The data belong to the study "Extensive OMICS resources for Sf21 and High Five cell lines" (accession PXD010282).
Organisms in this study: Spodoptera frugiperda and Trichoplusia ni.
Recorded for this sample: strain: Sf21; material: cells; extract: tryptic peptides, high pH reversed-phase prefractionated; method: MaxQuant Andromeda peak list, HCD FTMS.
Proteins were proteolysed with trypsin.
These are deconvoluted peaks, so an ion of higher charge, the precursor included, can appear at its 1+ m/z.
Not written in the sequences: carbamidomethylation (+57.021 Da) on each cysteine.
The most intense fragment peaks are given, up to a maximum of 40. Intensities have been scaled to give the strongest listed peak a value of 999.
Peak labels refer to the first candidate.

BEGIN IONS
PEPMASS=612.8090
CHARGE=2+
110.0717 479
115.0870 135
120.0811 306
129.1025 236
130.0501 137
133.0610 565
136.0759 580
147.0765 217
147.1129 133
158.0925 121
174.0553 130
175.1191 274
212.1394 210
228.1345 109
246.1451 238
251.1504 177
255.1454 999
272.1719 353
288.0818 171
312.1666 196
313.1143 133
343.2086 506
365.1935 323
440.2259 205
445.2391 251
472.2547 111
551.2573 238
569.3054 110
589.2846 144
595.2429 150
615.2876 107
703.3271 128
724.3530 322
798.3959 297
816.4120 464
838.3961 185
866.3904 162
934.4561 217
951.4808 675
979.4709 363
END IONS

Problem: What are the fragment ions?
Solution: 110.07 imm(H); 133.06 y1; 136.08 imm(Y); 228.13 b2; 246.15 y2; 365.19 b3; 798.40 b8-H2O; 816.41 b8; 951.48 a9; 979.47 b9

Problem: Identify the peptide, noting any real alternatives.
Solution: INHLGHSGYLN
Confidence: very strong, 99%

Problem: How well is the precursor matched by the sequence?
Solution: The theoretical value, m/z 612.8096, yields a relative error of -1.0 ppm.

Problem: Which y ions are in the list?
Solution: y1 and y2.

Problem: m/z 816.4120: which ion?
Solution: That's b8 at m/z 816.4120, in other words the first 8 residues (INHLGHSG), charge 1+.

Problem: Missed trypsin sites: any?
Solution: Missed cleavages: none.